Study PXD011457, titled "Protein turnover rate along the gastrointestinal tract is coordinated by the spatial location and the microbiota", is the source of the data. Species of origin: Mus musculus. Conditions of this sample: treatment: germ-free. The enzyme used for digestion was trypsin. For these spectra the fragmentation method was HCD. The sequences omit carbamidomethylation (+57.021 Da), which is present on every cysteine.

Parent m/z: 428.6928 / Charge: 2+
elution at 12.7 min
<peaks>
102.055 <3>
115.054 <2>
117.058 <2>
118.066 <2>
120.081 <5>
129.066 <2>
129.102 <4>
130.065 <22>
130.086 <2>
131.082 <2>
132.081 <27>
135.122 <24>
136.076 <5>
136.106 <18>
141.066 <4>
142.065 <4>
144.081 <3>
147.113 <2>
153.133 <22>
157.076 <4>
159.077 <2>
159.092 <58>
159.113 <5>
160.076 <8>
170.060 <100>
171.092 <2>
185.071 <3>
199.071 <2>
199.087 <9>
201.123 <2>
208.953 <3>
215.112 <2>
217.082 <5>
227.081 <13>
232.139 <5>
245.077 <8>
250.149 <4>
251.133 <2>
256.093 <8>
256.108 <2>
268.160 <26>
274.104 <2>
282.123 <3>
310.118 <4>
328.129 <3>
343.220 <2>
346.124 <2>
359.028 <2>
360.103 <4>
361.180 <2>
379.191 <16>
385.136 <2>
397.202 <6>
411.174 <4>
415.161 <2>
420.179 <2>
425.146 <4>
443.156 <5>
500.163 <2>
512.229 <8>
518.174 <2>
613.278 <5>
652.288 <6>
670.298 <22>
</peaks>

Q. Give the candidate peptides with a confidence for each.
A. WGTDEDK[Label:13C(6)]
How sure: firm, 99%

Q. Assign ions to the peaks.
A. Imm-E 102.055, y1-H2O 135.122, y1-NH3 136.106, y1 153.133, Imm-W 159.092, y2-H2O 250.149, y2-NH3 251.133, int(GTD-H2O) 256.093, y2 268.160, int(GTD) 274.104, int(TDE) 346.124, int(DED) 360.103, y3-H2O 379.191, y3 397.202, parent-NH3++ 420.179, y4 512.229, y5 613.278, y6-H2O 652.288, y6 670.298

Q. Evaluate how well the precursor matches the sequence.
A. By calculation the m/z is 428.6926, which means an error of +0.5 ppm.

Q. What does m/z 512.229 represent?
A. The peak at m/z 512.229 is the ion y4, which here means the last 4 residues (DEDK), charge 1+.

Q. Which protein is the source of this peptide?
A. Annexin A3 (Anxa3, O35639), residues 190 to 196.